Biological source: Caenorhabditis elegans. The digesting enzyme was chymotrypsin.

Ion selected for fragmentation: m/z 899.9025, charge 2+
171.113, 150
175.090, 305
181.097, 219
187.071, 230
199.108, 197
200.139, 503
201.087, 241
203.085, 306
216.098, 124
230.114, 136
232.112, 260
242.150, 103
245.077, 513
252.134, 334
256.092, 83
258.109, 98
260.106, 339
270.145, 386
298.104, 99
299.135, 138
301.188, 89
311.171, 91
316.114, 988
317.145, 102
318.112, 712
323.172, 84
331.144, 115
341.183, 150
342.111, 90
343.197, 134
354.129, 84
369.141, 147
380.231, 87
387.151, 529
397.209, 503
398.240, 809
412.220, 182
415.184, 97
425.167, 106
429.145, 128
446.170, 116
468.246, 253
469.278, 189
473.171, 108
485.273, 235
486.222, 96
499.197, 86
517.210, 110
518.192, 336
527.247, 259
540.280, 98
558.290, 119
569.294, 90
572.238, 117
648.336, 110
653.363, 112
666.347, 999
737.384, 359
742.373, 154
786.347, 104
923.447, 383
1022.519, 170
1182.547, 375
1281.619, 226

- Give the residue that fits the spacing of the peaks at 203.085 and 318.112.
  Gap: 115.027 | Match: aspartate (D) | Residue mass: 115.027

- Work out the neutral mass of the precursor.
  Taking the proton mass 1.00728 off the m/z and then multiplying by 2 gives 1797.790 Da.

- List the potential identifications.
  MADEAVC(+57.02)VGEAPTAKSY (confidence 99%)

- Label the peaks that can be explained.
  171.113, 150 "none"
175.090, 305 "a2"
181.097, 219 "none"
187.071, 230 "none"
199.108, 197 "none"
200.139, 503 "none"
201.087, 241 "none"
203.085, 306 "b2"
216.098, 124 "none"
230.114, 136 "none"
232.112, 260 "none"
242.150, 103 "none"
245.077, 513 "none"
252.134, 334 "internal APT-H2O"
256.092, 83 "none"
258.109, 98 "internal GEA"
260.106, 339 "none"
270.145, 386 "internal APT"
298.104, 99 "internal ADE-H2O"
299.135, 138 "none"
301.188, 89 "internal TAK"
311.171, 91 "none"
316.114, 988 "internal ADE"
317.145, 102 "none"
318.112, 712 "b3"
323.172, 84 "none"
331.144, 115 "internal AVC(+57.02)"
341.183, 150 "internal APTA"
342.111, 90 "none"
343.197, 134 "none"
354.129, 84 "none"
369.141, 147 "none"
380.231, 87 "none"
387.151, 529 "internal ADEA"
397.209, 503 "y3"
398.240, 809 "internal PTAK"
412.220, 182 "none"
415.184, 97 "internal DEAV"
425.167, 106 "none"
429.145, 128 "b4-H2O"
446.170, 116 "internal C(+57.02)VGE"
468.246, 253 "y4"
469.278, 189 "none"
473.171, 108 "none"
485.273, 235 "internal PTAKS"
486.222, 96 "none"
499.197, 86 "none"
517.210, 110 "none"
518.192, 336 "b5"
527.247, 259 "none"
540.280, 98 "none"
558.290, 119 "none"
569.294, 90 "y5"
572.238, 117 "none"
648.336, 110 "y6-H2O"
653.363, 112 "none"
666.347, 999 "y6"
737.384, 359 "y7"
742.373, 154 "none"
786.347, 104 "none"
923.447, 383 "y9"
1022.519, 170 "y10"
1182.547, 375 "y11"
1281.619, 226 "y12"

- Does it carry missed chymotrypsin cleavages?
  No, none.